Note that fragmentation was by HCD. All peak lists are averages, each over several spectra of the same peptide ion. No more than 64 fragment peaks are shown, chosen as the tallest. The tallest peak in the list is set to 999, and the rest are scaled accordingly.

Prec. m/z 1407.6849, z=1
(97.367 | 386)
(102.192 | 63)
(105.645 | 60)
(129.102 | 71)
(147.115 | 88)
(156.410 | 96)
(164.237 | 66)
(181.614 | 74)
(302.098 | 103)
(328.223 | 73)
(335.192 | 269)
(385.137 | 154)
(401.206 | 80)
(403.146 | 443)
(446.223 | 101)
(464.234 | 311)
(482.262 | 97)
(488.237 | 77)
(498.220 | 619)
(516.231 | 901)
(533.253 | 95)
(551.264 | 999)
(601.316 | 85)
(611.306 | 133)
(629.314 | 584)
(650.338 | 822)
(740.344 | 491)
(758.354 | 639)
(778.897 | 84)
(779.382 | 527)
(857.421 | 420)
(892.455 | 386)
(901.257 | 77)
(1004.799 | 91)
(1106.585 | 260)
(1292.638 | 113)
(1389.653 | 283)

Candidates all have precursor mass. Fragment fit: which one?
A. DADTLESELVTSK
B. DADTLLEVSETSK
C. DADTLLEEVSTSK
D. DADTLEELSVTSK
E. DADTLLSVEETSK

B, which is DADTLLEVSETSK. Series b and y, matched ions: 8 for A, 15 for B, 12 for C, 8 for D and 11 for E.

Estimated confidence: confident, 99%
Identified fragments: [(551.264, "y5"), (516.231, "b5"), (650.338, "y6"), (758.354, "b7"), (629.314, "b6"), (779.382, "y7"), (740.344, "b7-H2O"), (403.146, "b4"), (857.421, "b8"), (892.455, "y8"), (464.234, "y4"), (1389.653, "parent-H2O"), (335.192, "y3"), (1106.585, "y10"), (611.306, "b6-H2O"), (1292.638, "y12"), (302.098, "b3"), (446.223, "y4-H2O"), (147.115, "y1"), (601.316, "a6"), (401.206, "internal ADTL"), (488.237, "a5"), (328.223, "internal TLL"), (129.102, "y1-H2O")]